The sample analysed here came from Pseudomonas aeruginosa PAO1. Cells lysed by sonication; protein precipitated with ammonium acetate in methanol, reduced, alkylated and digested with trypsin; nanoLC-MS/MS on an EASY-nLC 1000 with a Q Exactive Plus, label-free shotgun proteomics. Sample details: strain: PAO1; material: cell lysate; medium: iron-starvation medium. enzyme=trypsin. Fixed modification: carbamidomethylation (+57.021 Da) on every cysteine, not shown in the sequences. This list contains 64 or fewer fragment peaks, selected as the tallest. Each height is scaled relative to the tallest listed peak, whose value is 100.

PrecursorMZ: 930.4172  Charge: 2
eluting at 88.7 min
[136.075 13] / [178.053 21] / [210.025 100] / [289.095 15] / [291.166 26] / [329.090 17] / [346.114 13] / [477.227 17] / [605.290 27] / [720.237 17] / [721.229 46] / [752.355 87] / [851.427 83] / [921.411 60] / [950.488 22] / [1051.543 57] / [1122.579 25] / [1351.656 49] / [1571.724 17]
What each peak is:
291.166 y3 +GSK
477.227 y5 +AD
605.290 y7 +GA
752.355 y8 +F
851.427 y9 +V
950.488 y10 +V
1051.543 y11 +T
1122.579 y12 +A
1351.656 y14 +ND
1571.724 y16 +GY
289.095 b2 +QC
346.114 b3 +G
329.090 b3-NH3
720.237 b6-H2O
721.229 b6-NH3
921.411 p-H2O++
136.075 Y immonium
Peptide call: QCGYNDATVVFGAADGSK, probability 99%
PTMs: only the fixed ones; Mass error: +2.3 ppm; Share of listed intensity explained: 83%; Bonds covered: 11 of 17; Protein match: Uncharacterized protein (PA5414, Q9HTF0); Order not fixed by the main ion series: Q1-C2, N5-D6, G12-A13, A14-D15, G16-K18